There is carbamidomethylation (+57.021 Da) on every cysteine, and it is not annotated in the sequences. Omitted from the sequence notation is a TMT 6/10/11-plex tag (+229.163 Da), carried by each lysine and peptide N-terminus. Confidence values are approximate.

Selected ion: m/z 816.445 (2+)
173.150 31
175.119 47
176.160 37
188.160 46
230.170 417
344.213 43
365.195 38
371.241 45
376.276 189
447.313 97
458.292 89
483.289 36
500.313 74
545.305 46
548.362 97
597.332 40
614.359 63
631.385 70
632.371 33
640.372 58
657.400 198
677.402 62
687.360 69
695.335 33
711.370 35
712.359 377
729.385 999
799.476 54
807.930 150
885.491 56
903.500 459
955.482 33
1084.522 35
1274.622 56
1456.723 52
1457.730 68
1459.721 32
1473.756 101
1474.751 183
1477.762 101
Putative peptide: NRNDPEETAK 99%
PTMs: only the fixed ones
Molecular formula: C62[13C]8H116N18[15N]2O24
Matched intensity: 69%
Bond coverage: 8 of 9
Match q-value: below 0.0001
Source protein: Major vault protein (Mvp, Q9EQK5)
Protein positions: 551-560
Organism: Mus musculus
Order taken from the database: P5-E6
Matched peaks: 729.385 = b4+ | 903.500 = y6+ | 230.170 = whole tag | 712.359 = b4-NH3+ | 376.276 = y1+ | 807.930 = prec-NH3++ | 447.313 = y2+ | 548.362 = y3+ | 500.313 = b2+ | 614.359 = b3+ | 677.402 = y4+ | 885.491 = y6-H2O+ | 344.213 = b1+ | 597.332 = b3-NH3+ | 483.289 = b2-NH3+ | 1084.522 = b7+ | 711.370 = b4-H2O+ | 955.482 = b6+

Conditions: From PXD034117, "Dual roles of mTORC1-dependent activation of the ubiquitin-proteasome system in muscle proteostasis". Sample organism: Mus musculus. Proteomics of mouse muscle with chronic mTORC1 stimulation through muscle-specific Tsc1 deletion, with or without PKB/Akt stimulation, compared with controls. The study tests how mTORC1 drives ubiquitin-proteasome system stimulation and muscle atrophy. Conditions of this sample: material: skeletal muscle. Peptides were produced with trypsin as the protease. Mass spectrometer used: Q Exactive HF.